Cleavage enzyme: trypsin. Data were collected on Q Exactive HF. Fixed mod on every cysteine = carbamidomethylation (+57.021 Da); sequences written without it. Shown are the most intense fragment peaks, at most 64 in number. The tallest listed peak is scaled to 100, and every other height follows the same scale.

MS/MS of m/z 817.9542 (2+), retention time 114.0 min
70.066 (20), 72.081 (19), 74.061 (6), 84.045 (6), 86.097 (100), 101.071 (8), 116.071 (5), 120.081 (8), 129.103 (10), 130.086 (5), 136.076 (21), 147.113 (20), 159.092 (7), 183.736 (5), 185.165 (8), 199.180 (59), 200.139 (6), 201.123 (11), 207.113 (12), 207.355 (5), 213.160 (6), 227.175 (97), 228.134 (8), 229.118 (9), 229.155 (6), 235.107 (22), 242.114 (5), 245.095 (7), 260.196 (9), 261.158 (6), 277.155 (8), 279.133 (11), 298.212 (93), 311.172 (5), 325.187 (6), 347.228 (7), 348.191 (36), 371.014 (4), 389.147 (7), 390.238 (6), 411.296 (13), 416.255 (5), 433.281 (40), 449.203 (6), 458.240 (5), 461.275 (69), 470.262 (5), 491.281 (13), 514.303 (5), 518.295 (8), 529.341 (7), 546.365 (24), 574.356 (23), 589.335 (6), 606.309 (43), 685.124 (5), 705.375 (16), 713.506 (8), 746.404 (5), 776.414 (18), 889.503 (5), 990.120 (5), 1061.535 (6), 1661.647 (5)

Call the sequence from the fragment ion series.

At charge 2+, a precursor m/z of 817.9542 gives a neutral mass of 1633.894 Da.

The y ions, taken from the C-terminus, build up from water plus a proton (19.018):
y1 147.113: +128.095 = K
y2 260.196: +113.083 = L/I
y3 347.228: +87.032 = S
y5 491.281: +144.053 = perhaps G + S (order unknown)
y6 606.309: +115.028 = a gap consistent with D
y7 705.375: +99.066 = V
y8 776.414: +71.039 = A
y9 889.503: +113.089 = L/I
Gap from the last y ion to MH+: 745.40 = an unresolved gap

b ladder, read from the N-terminal end, beginning with a proton (1.007):
b2 227.175: +226.168 = a gap consistent with L/I + L/I
b3 298.212: +71.037 = A
b4 461.275: +163.063 = Y
b5 574.356: +113.081 = L/I
b7 746.404: +172.048 = perhaps D + G (order unknown)

Together the steps give (226.168 Da)AYL(172.048 Da)LAV(115.028 Da)(144.053 Da)SLK, with each open stretch written as its mass. Mass does not tell L from I, so L stands for either.

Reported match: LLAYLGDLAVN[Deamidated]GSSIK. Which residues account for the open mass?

226.168 = LL (calculated 226.168)
172.048 = GD (calculated 172.048)
115.028 = N[Deamidated] (calculated 115.027)
144.053 = GS (calculated 144.053)
Total: 1633.893 Da calculated, 1633.894 Da from the precursor.

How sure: 99%
Interpreted peaks:
- 147.113: y1+ +K
- 260.196: y2+ +I
- 347.228: y3+ +S
- 491.281: y5+ +GS
- 606.309: y6+ +N[Deamidated]
- 705.375: y7+ +V
- 776.414: y8+ +A
- 889.503: y9+ +L
- 227.175: b2+ +LL
- 298.212: b3+ +A
- 461.275: b4+ +Y
- 574.356: b5+ +L
- 746.404: b7+ +GD
- 129.103: y1-H2O+
- 130.086: y1-NH3+
- 199.180: a2+
- 433.281: a4+
- 546.365: a5+
- 201.123: internal SI
- 207.113: internal AY-CO
- 229.118: internal DL
- 235.107: internal AY
- 277.155: internal YL
- 348.191: internal LAY
- 449.203: internal YLGD
- 72.081: Imm-V
- 86.097: Imm-L/I
- 136.076: Imm-Y